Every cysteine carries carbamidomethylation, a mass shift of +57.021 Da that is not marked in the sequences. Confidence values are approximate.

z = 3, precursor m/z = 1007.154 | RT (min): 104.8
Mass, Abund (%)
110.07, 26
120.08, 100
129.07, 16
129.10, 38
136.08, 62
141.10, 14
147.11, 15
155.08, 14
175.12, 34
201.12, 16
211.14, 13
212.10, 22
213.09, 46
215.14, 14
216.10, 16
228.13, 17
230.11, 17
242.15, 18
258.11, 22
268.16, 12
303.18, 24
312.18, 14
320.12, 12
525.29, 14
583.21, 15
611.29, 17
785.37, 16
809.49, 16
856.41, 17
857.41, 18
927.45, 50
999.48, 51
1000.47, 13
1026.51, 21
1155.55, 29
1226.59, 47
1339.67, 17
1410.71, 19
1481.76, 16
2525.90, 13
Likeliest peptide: SSTPDMPAVSAFFSLAALAEVAAMENVHR
How sure: strong, 90%
Mods: none | Theoretical neutral mass: 3018.4579 Da | Matched intensity: 57% | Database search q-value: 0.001 | Organism: Mus musculus | Observed mass: 3018.440 Da | Stretches of unproven order: S1-L15, M24-E25, N26-V27
Ion assignments:
y1 +R: 175.12
y2 +H: 312.18
y4 +NV: 525.29
y6 +ME: 785.37
y7 +A: 856.41
y8 +A: 927.45
y9 +V: 1026.51
y10 +E: 1155.55
y11 +A: 1226.59
y12 +L: 1339.67
y13 +A: 1410.71
y14 +A: 1481.76
b3-H2O: 258.11
int. SL: 201.12
int. PD: 213.09
int. VAA: 242.15
int. PAV: 268.16
int. PDMPAV: 611.29
imm(H): 110.07
imm(F): 120.08

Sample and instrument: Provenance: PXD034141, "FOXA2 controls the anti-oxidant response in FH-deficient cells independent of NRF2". The biological material was derived from Mus musculus. Experimental condition: strain: Fh1-/- clone 1 cell line; material: cells; genotype: Fh1 knockout; time: 48 hours culture; extract: RIME immunoprecipitation, on-bead tryptic digest. The proteins were cleaved with trypsin. The spectra come from Q Exactive HF, and fragmentation was by HCD.